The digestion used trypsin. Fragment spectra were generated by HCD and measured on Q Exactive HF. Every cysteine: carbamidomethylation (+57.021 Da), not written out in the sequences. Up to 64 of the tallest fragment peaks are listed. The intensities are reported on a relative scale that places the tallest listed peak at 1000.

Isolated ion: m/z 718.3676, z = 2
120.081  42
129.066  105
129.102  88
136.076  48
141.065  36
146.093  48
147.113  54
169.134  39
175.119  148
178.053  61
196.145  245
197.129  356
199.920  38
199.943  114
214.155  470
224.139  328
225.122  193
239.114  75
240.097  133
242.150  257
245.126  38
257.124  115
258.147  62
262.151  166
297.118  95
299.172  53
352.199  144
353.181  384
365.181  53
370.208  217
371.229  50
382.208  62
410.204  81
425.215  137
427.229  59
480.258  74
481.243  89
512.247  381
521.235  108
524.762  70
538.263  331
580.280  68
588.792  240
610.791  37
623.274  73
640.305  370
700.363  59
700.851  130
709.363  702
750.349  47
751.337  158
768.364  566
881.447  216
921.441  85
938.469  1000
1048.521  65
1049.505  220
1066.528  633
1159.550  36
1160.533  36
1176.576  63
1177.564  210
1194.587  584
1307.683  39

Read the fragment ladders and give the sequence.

Precursor: m/z 718.3676; charge: 2+; neutral mass: 1434.721 Da.

The y series is read from the C-terminus and starts from water plus a proton (19.018):
y1 175.119: +156.101 = R
y2 262.151: +87.032 = S
y3 425.215: +163.064 = Y
y4 512.247: +87.032 = S
y5 640.305: +128.058 = Q
y6 768.364: +128.059 = Q
y7 881.447: +113.083 = L/I
y8 938.469: +57.022 = G
y9 1066.528: +128.059 = Q
y10 1194.587: +128.059 = Q
Gap from the last y ion to MH+: 241.14 = possibly L/I + Q

The b ladder begins at 1.007 (a proton) and is read from the N-terminus:
b2 242.150: +241.143 = possibly L/I + Q
b3 370.208: +128.058 = Q

That gives <gap 241.143>QQGLQQSYSR; these steps do not settle the rest. Mass does not tell L from I, so L stands for either.

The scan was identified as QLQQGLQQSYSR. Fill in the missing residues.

241.143: QL, 241.143 by calculation
The whole peptide comes to 1434.722 Da, against 1434.721 measured.

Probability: 99%
Fragment ions: 938.469: y8, 709.363: prec-H2O 2+, 1066.528: y9, 1194.587: y10, 768.364: y6, 214.155: a2, 353.181: b3-NH3, 512.247: y4, 640.305: y5, 538.263: b5-NH3, 224.139: b2-H2O, 242.150: b2, 588.792: y10-H2O 2+, 1049.505: y9-NH3, 370.208: b3, 881.447: y7, 1177.564: y10-NH3, 225.122: b2-NH3, 262.151: y2, 751.337: y6-NH3, 175.119: y1, 352.199: b3-H2O, 425.215: y3, 257.124: QQ internal, 481.243: b4-NH3, 921.441: y8-NH3, 480.258: b4-H2O, 623.274: y5-NH3, 524.762: y9-H2O 2+, 1048.521: y9-H2O, 1176.576: y10-H2O, 427.229: LQQG internal, 299.172: QGL internal, 136.076: Y immonium, 750.349: y6-H2O, 245.126: y2-NH3